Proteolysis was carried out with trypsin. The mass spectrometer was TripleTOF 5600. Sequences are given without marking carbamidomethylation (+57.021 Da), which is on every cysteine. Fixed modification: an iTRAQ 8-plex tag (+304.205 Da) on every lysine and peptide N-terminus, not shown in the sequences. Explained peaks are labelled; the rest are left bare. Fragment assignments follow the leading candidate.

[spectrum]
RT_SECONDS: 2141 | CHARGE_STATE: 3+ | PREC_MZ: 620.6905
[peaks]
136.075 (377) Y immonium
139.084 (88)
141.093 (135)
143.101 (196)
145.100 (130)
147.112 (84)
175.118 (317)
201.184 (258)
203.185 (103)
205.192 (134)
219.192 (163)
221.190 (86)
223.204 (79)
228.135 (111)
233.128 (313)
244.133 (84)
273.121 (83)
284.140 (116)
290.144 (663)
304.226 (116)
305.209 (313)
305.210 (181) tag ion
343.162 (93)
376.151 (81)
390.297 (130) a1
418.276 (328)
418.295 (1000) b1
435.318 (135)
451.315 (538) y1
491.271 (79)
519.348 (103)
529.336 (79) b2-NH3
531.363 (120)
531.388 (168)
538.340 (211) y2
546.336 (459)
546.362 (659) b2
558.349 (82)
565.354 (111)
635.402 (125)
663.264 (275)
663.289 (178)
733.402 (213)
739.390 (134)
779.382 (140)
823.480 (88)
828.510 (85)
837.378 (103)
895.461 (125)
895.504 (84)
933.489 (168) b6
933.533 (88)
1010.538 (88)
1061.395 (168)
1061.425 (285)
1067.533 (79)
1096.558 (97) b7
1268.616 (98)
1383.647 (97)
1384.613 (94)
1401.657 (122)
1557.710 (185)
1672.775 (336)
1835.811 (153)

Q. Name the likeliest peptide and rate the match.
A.
1. LQADSNYLLSK (confident)

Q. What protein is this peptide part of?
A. protein-tyrosine-phosphatase (PTPRB, A0ABI7X0U5), residues 1913 to 1923.